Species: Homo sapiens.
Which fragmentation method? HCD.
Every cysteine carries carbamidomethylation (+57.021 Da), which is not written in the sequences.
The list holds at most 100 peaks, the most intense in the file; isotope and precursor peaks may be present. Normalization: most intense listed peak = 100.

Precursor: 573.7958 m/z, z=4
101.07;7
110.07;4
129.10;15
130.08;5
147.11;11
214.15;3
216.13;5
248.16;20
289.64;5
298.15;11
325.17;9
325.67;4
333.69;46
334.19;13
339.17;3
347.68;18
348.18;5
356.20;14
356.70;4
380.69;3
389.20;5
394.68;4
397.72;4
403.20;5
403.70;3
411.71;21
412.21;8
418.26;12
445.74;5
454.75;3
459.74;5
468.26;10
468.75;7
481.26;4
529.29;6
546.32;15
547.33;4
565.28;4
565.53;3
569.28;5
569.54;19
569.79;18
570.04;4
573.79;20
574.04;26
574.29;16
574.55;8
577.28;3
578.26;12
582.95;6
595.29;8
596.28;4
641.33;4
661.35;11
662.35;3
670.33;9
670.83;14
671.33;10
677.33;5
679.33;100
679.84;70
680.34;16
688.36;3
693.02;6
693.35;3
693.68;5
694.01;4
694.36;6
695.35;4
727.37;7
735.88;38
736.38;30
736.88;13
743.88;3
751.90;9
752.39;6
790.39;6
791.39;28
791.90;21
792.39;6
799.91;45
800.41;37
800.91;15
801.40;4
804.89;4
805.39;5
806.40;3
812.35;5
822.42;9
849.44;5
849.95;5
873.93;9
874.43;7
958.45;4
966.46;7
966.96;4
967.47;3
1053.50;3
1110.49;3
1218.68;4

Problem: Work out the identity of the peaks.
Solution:
147.11	y1
248.16	y2
418.26	y4
546.32	y5
661.35	y6
790.39	y7
679.33	y12²⁺
735.88	y13²⁺
799.91	y14²⁺
849.44	y15²⁺
693.02	y18³⁺
216.13	b2
481.26	b4
595.29	b5
298.15	b5²⁺
694.36	b6
347.68	b6²⁺
822.42	b7
411.71	b7²⁺
468.26	b8²⁺
751.90	b13²⁺
873.93	b15²⁺
582.95	b15³⁺
966.46	b17²⁺
129.10	y1-H2O
130.08	y1-NH3
529.29	y5-NH3
958.45	y9-NH3
670.33	y12-H2O²⁺
670.83	y12-NH3²⁺
727.37	y13-NH3²⁺
791.39	y14-NH3²⁺
577.28	b5-H2O
578.26	b5-NH3
289.64	b5-NH3²⁺
677.33	b6-NH3
339.17	b6-NH3²⁺
805.39	b7-NH3
403.20	b7-NH3²⁺
459.74	b8-NH3²⁺
569.28	precursor-H2O⁴⁺
569.54	precursor-NH3⁴⁺
573.79	precursor⁴⁺
101.07	imm(Q)
110.07	imm(H)
348.18	b6²⁺ iso1
403.70	b7-NH3²⁺ iso1
412.21	b7²⁺ iso1
468.75	b8²⁺ iso1
547.33	y5 iso1
569.79	precursor-NH3⁴⁺ iso1
570.04	precursor-NH3⁴⁺ iso2
574.04	precursor⁴⁺ iso1
574.29	precursor⁴⁺ iso2
574.55	precursor⁴⁺ iso3
662.35	y6 iso1
671.33	y12-NH3²⁺ iso1
679.84	y12²⁺ iso1
680.34	y12²⁺ iso2
693.35	y18³⁺ iso1
693.68	y18³⁺ iso2
736.38	y13²⁺ iso1
736.88	y13²⁺ iso2
752.39	b13²⁺ iso1
791.90	y14-NH3²⁺ iso1
792.39	y14-NH3²⁺ iso2
800.41	y14²⁺ iso1
800.91	y14²⁺ iso2
801.40	y14²⁺ iso3
849.95	y15²⁺ iso1
874.43	b15²⁺ iso1
966.96	b17²⁺ iso1
967.47	b17²⁺ iso2

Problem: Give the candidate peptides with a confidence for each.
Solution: SKHQNVQLPREGQEDQGLTK (near certain)

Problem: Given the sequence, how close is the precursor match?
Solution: The expected m/z is 573.7977, making the error -3.4 ppm.

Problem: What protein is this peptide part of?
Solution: Polypyrimidine tract-binding protein 1 (PTBP1, P26599), residues 435 to 454.

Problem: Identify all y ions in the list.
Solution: y1, y2, y4, y5, y6, y7, y12, y13, y14, y15 and y18.

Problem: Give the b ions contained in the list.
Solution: b2, b4, b5, b6, b7, b8, b13, b15 and b17.